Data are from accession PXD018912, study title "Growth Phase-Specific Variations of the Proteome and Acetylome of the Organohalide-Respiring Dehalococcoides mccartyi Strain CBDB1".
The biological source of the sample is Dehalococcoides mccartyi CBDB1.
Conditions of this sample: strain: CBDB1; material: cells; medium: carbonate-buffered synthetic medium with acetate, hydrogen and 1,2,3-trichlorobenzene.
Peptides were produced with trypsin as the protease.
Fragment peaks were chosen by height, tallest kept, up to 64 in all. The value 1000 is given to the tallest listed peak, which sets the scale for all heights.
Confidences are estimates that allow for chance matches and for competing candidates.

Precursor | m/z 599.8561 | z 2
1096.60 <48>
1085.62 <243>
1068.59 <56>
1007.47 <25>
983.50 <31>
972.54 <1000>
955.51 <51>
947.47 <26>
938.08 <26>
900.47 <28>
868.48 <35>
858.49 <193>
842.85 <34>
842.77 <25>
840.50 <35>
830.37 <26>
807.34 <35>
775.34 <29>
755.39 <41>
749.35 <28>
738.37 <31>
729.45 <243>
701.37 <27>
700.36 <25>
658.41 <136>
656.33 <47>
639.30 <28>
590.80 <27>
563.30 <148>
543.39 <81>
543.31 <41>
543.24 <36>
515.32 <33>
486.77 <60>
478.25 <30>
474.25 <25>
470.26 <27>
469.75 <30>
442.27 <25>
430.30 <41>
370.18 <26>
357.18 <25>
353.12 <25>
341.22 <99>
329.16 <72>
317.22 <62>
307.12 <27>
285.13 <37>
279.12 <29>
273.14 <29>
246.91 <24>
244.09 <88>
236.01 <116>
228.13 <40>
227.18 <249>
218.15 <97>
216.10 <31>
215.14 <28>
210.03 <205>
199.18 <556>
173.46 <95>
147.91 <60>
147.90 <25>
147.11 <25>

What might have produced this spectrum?
1) ILNEADLLVAK (0.99)

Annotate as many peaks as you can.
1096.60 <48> n/a
1085.62 <243> y10
1068.59 <56> y10-NH3
1007.47 <25> n/a
983.50 <31> n/a
972.54 <1000> y9
955.51 <51> y9-NH3
947.47 <26> n/a
938.08 <26> n/a
900.47 <28> n/a
868.48 <35> n/a
858.49 <193> y8
842.85 <34> n/a
842.77 <25> n/a
840.50 <35> n/a
830.37 <26> n/a
807.34 <35> n/a
775.34 <29> n/a
755.39 <41> n/a
749.35 <28> n/a
738.37 <31> n/a
729.45 <243> y7
701.37 <27> n/a
700.36 <25> n/a
658.41 <136> y6
656.33 <47> b6
639.30 <28> b6-NH3
590.80 <27> n/a
563.30 <148> n/a
543.39 <81> y5
543.31 <41> y10++
543.24 <36> n/a
515.32 <33> n/a
486.77 <60> y9++
478.25 <30> n/a
474.25 <25> n/a
470.26 <27> b4
469.75 <30> n/a
442.27 <25> n/a
430.30 <41> y4
370.18 <26> n/a
357.18 <25> int(LNE)
353.12 <25> n/a
341.22 <99> b3
329.16 <72> n/a
317.22 <62> y3
307.12 <27> n/a
285.13 <37> n/a
279.12 <29> n/a
273.14 <29> n/a
246.91 <24> n/a
244.09 <88> int(NE)
236.01 <116> n/a
228.13 <40> int(LN)
227.18 <249> b2
218.15 <97> y2
216.10 <31> int(NE-CO)
215.14 <28> n/a
210.03 <205> n/a
199.18 <556> a2
173.46 <95> n/a
147.91 <60> n/a
147.90 <25> n/a
147.11 <25> y1